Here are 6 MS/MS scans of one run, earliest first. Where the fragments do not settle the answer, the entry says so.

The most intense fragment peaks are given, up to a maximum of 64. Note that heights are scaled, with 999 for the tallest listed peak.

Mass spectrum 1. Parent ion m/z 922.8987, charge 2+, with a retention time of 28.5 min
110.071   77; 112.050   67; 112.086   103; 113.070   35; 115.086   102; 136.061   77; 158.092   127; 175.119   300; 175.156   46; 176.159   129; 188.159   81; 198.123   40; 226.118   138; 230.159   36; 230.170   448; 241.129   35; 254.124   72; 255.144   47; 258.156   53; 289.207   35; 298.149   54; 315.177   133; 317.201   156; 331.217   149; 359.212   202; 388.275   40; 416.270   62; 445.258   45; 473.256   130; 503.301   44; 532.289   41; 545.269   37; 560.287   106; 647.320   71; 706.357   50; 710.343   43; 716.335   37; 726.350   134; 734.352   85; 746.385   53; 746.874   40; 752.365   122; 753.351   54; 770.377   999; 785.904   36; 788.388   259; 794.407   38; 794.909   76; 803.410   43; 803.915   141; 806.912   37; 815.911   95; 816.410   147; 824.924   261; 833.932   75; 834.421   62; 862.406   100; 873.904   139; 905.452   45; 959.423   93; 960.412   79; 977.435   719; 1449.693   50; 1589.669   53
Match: [TMT6plex]-ENSSSQDPQTEGT[Phospho]R - very likely, 95%
Labelled peaks: 770.377 y7-H3PO4; 977.435 b7; 230.170 whole tag; 175.119 y1; 359.212 b1; 331.217 a1; 873.904 p-H3PO4++; 226.118 internal-PQ; 315.177 y3-H3PO4; 473.256 b2; 158.092 y1-NH3; 560.287 b3; 112.086 R-NH3 immonium; 862.406 b6; 959.423 b7-H2O; 734.352 b5; 960.412 b7-NH3; 647.320 b4; 258.156 y2-H3PO4; 706.357 a5; 445.258 a2; 532.289 a3; 198.123 internal-PQ-CO; 545.269 y5-H3PO4; 716.335 b5-H2O

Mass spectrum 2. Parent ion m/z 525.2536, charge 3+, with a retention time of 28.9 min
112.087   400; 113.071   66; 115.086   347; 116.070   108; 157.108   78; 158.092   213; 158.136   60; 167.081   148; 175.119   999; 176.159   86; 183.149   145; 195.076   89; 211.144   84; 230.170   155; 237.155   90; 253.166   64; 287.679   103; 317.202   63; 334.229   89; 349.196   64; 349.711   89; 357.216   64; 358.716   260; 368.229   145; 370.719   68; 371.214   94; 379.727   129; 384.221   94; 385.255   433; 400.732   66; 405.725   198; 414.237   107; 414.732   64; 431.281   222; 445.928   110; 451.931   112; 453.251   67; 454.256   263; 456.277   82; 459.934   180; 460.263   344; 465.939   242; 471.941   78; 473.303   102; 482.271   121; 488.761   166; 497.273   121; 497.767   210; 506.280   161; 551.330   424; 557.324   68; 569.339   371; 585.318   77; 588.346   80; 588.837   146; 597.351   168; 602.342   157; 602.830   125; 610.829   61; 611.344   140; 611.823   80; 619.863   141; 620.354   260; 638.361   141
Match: [TMT6plex]-SRERS[Phospho]PS[Phospho]PLR - near certain, 99%
Labelled peaks: 175.119 y1; 385.255 y3; 551.330 y5-H3PO4; 112.087 R-NH3 immonium; 158.092 y1-NH3; 602.342 b3; 230.170 whole tag; 368.229 y3-NH3; 379.727 b4++; 414.237 b5-H3PO4++; 473.303 b2; 371.214 b4-NH3++; 237.155 b2++; 456.277 b2-NH3; 157.108 y1-H2O; 585.318 b3-NH3; 370.719 b4-H2O++; 317.202 b1

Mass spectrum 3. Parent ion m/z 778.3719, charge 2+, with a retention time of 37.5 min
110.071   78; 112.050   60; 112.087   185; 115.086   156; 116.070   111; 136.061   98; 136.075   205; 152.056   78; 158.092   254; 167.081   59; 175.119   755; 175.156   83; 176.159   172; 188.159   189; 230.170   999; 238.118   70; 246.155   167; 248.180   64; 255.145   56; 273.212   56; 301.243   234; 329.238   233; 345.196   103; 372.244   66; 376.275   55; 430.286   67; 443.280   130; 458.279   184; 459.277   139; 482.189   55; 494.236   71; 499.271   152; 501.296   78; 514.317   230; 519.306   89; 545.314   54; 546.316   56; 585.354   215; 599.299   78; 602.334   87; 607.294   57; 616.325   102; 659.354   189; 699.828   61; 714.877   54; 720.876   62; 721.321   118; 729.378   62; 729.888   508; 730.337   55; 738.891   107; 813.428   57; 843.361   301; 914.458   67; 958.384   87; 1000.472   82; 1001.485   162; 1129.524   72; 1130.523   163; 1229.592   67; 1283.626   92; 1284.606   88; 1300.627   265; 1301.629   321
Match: [TMT6plex]-VESGGPGTS[Phospho]AASAR - toss-up, 60% / [TMT6plex]-VESGGPGT[Phospho]SAASAR - long shot, 30% / [TMT6plex]-VESGGPGTSAAS[Phospho]AR - long shot, 5%
Labelled peaks (best match): 230.170 whole tag; 175.119 y1; 158.092 y1-NH3; 301.243 a1; 329.238 b1; 659.354 b5; 112.087 R-NH3 immonium; 458.279 b2; 246.155 y2; 602.334 b4; 1000.472 y12-H3PO4; 1129.524 y13-H3PO4; 430.286 a2; 729.378 p-H3PO4++; 813.428 b7; 545.314 b3

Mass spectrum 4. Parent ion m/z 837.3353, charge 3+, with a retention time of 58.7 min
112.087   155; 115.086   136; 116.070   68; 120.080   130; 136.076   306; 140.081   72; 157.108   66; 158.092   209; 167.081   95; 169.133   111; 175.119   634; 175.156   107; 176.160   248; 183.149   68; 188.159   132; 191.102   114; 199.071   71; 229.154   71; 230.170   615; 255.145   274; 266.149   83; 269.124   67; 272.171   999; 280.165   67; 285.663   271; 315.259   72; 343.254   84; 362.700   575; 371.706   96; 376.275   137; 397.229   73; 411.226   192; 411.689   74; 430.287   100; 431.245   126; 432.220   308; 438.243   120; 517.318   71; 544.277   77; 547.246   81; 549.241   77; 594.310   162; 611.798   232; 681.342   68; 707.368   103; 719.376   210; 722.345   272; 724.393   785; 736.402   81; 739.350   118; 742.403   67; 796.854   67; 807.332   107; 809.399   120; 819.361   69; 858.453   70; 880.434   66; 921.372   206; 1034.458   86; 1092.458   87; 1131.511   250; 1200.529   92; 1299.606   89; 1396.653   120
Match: [TMT6plex]-LSSSDRYS[Phospho]DAS[Phospho]DDSFSEPR - very likely, 90%
Labelled peaks: 272.171 y2; 175.119 y1; 230.170 whole tag; 136.076 Y immonium; 255.145 y2-NH3; 722.345 y6; 611.798 b9-H3PO4++; 719.376 b5; 158.092 y1-NH3; 112.087 R-NH3 immonium; 120.080 F immonium; 438.243 b6++; 430.287 b2; 1092.458 y10-H3PO4; 343.254 b1; 315.259 a1; 517.318 b3; 858.453 b6-NH3; 819.361 y7-H2O; 157.108 y1-H2O

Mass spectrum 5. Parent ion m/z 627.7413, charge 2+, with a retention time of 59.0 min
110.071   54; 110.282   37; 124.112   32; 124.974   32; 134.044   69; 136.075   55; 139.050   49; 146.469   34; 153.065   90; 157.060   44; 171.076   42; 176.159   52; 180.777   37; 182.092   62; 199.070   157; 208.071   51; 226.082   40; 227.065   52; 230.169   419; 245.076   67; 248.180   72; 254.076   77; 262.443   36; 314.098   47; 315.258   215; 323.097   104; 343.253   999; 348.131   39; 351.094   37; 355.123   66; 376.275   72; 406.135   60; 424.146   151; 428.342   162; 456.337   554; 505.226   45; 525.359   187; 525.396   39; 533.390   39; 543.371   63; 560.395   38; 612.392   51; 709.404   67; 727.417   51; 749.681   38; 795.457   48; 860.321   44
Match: [TMT6plex]-LISS[Phospho]DS[Phospho]ED - likely, 80% / [TMT6plex]-LIS[Phospho]SDS[Phospho]ED - long shot, 15%
Labelled peaks (best match): 343.253 b1; 456.337 b2; 230.169 whole tag; 315.258 a1; 525.359 b3-H2O; 428.342 a2; 134.044 y1; 245.076 y2-H2O; 543.371 b3; 727.417 b5-H3PO4; 612.392 b4-H3PO4

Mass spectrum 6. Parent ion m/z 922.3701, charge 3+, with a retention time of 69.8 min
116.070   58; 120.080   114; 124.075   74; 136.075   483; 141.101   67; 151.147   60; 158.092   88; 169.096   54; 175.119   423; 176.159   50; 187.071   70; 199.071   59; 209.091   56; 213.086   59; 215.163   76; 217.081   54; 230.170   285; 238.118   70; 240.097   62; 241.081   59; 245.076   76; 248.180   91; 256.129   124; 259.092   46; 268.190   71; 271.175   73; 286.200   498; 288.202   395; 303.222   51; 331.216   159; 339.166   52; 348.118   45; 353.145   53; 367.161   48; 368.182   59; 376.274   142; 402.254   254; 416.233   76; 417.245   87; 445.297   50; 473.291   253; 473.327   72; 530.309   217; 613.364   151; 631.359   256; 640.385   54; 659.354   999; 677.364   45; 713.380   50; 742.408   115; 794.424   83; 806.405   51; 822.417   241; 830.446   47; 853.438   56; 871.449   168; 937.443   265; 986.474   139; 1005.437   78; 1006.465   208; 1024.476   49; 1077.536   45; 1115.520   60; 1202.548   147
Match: [TMT6plex]-TAAGEYDSVS[Phospho]ES[Phospho]EDEEM[Oxidation]LEIR - very likely, 85% / [TMT6plex]-TAAGEYDS[Phospho]VSES[Phospho]EDEEM[Oxidation]LEIR - long shot, 5% / [TMT6plex]-TAAGEYDS[Phospho]VS[Phospho]ESEDEEM[Oxidation]LEIR - long shot, 5%
Labelled peaks (best match): 659.354 b5; 136.075 Y immonium; 175.119 y1; 288.202 y2; 230.170 whole tag; 937.443 b7; 631.359 a5; 402.254 b2; 473.291 b3; 822.417 b6; 530.309 b4; 1006.465 b8-H2O; 871.449 y7-CH4SO; 331.216 b1; 613.364 y5-CH4SO; 986.474 y8-CH4SO; 742.408 y6-CH4SO; 158.092 y1-NH3; 417.245 y3; 794.424 a6; 245.076 internal-ED; 271.175 y2-NH3; 187.071 internal-GE; 1115.520 y9-CH4SO; 241.081 internal-EE-H2O; 217.081 internal-ED-CO; 806.405 y6; 303.222 a1; 445.297 a3; 1024.476 b8; 259.092 internal-EE; 677.364 y5

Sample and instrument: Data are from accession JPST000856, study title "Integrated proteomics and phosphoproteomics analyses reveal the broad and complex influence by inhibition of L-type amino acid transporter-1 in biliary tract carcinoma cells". Taxonomy: Homo sapiens. The proteins underwent trypsin digestion. Run on Q Exactive.